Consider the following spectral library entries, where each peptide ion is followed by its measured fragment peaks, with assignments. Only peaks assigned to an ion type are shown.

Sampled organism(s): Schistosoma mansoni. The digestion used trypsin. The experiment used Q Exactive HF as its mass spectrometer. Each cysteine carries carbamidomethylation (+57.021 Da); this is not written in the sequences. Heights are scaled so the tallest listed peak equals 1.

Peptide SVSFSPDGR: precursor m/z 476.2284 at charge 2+
70.066[1.00] imm(P)
72.081[0.59] imm(V)
120.080[0.18] imm(F)
159.112[0.70] a2+
175.119[0.14] y1+
187.107[0.14] b2+
232.140[0.27] y2+
444.218[0.10] y4+
531.251[0.17] y5+
678.319[0.09] y6+
765.350[0.53] y7+
Estimated probability: 99%

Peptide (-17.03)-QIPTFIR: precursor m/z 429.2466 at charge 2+
70.066[1.00] imm(P)
74.061[0.02] imm(T)
84.045[0.03] a1+
86.097[0.32] imm(L/I)
120.080[0.03] imm(F)
171.113[0.13] internal PT-CO
175.119[0.17] y1+
181.097[0.03] internal PT-H2O
197.128[0.22] a2+
199.108[0.08] internal PT
271.175[0.02] y2-NH3+
288.202[0.13] y2+
435.270[0.46] y3+
536.317[0.97] y4+
615.362[0.03] y5-H2O+
633.371[0.48] y5+
Estimated probability: 99%

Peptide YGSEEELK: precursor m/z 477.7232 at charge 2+
147.112[0.12] y1+
193.096[0.05] a2+
221.091[0.10] b2+
260.196[0.08] y2+
475.169[0.05] internal SEEE
518.279[0.05] y4+
647.323[0.10] y5+
734.356[0.28] y6+
773.365[0.09] y7-H2O+
791.376[1.00] y7+
Estimated probability: 99%

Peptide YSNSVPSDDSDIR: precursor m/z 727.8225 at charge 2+
136.076[0.16] imm(Y)
175.118[0.06] y1+
184.071[0.02] internal SN-H2O
202.082[0.02] internal SN
223.107[0.02] a2+
251.102[0.02] b2+
271.103[0.06] internal SNS-H2O
288.202[0.23] y2+
289.114[0.02] internal SNS
434.166[0.04] b4-H2O+
490.260[0.08] y4+
605.288[0.05] y5+
886.386[0.04] y8-H2O+
904.398[1.00] y8+
Estimated probability: 99%